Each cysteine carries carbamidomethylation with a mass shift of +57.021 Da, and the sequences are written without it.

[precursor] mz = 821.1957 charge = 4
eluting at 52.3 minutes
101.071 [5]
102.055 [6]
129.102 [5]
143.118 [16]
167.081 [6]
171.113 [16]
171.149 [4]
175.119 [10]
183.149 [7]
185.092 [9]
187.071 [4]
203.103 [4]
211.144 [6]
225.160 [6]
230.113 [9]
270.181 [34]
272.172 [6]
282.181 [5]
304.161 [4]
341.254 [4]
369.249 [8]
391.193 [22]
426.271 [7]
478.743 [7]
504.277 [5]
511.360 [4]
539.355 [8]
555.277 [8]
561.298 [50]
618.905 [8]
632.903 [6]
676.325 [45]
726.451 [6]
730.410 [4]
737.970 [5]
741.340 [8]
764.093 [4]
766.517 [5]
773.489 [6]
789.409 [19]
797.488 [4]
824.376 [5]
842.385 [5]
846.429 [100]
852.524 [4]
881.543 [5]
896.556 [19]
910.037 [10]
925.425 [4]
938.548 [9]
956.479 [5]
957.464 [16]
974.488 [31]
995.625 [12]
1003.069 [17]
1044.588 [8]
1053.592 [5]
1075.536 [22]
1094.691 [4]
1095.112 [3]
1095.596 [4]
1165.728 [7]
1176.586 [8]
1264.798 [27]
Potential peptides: {"GIVVGIKVDKGVVPLAGTDGETTTQGLDGLSER": "99%"}
PTMs: none
Calculated monoisotopic mass: 3280.7514 Da
Explained intensity: 85%
Bond coverage: 26 of 32
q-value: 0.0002
Organism: Homo sapiens
Measured neutral mass: 3280.754 Da
Order not fixed by the main ion series: G1-I2, K7-V8, K10-V12, P14-L15, G17-T18
Ion assignments: y1 175.12, y2 304.16, y3 391.19, y4 504.28, y5 561.30, y6 676.33, y7 789.41, y8 846.43, y9 974.49, y10 1075.54, y11 1176.59, b2 171.11, b3 270.18, b4 369.25, b5 426.27, b6 539.36, b8 766.52, b9 881.54, b12 1165.73, b13 1264.80, b13++ 632.90, b15++ 737.97, b16++ 773.49, b18++ 852.52, b19++ 910.04, b20++ 938.55, b21++ 1003.07, b22++ 1053.59, y9-H2O 956.48, y9-NH3 957.46, y9-H2O++ 478.74, b22-H2O++ 1044.59, b23-H2O++ 1095.11, b23-NH3++ 1095.60, a2 143.12, a4 341.25, a6 511.36, PL-CO internal 183.15, TT-H2O internal 185.09, GE internal 187.07, TT internal 203.10, PL internal 211.14, TQ internal 230.11, PLA internal 282.18, PLAGTD internal 555.28, Q immonium 101.07, E immonium 102.06

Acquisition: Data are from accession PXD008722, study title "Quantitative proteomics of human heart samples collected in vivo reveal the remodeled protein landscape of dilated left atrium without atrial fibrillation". Sample source (organism): Homo sapiens. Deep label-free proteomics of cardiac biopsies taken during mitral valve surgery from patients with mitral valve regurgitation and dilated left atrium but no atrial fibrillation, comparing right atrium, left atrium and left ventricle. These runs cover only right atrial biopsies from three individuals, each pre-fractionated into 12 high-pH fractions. Sample conditions: material: right atrium biopsy; clinical group: mitral valve regurgitation; fraction: 1. Proteins were proteolysed with trypsin. Fragmentation was carried out by HCD, with Q Exactive as the instrument.